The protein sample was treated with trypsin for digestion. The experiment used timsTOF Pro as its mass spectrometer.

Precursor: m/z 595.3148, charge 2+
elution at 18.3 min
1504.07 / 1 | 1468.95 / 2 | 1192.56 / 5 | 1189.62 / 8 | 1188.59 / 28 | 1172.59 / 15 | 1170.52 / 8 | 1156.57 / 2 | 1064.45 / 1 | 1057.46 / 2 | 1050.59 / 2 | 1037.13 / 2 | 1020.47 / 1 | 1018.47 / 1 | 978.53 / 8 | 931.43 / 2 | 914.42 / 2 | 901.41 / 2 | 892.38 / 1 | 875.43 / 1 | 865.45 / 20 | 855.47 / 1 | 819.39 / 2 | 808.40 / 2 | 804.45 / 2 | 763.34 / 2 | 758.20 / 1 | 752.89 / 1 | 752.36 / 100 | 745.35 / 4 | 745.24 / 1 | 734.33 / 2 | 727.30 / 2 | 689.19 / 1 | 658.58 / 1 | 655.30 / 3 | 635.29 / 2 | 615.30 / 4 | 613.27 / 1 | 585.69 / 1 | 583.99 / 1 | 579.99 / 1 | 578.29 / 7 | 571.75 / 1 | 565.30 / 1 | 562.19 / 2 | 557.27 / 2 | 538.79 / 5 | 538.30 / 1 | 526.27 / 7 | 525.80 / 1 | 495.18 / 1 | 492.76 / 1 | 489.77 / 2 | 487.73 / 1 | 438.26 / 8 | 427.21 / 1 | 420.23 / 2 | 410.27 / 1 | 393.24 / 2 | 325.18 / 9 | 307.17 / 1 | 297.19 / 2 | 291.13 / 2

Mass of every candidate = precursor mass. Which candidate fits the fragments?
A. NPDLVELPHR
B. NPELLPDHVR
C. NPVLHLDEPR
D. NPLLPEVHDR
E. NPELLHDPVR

Answer: D

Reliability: 0.99
Annotated peaks: a(3)+ at 297.19, b(3)-H2O+ at 307.17, b(3)+ at 325.18, a(4)+ at 410.27, y(3)+ at 427.21, b(4)+ at 438.26, y(8)++ at 489.77, y(4)+ at 526.27, y(9)++ at 538.30, y(6)+ at 752.36, y(7)+ at 865.45, y(8)+ at 978.53, precursor+ at 1189.62